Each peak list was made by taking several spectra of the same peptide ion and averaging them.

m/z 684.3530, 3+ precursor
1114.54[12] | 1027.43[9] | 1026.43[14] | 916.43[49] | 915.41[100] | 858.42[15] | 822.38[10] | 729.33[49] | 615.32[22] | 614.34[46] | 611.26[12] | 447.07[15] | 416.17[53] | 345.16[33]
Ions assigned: 345.16 (y3 +GIR); 416.17 (y4 +A); 614.34 (y6 +VV); 729.33 (y7 +D); 858.42 (y8 +E); 915.41 (y9 +G); 1114.54 (y11 +AQ); 822.38 (b7); 1026.43 (y10-NH3); 916.43 (y9 iso1); 1027.43 (y10-NH3 iso1)
Peptide matches:
  LYGEFLVN(+0.98)AQGEDVVAGIR | tentative, 60%
  LYGEFLVNAQ(+0.98)GEDVVAGIR | speculative, 30%
Too few site-determining ions to place the modification firmly.

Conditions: The sample under study is from Zea mays. The technique used to fragment the peptides was HCD. MS2 resolution: low (0.5 m/z tolerance).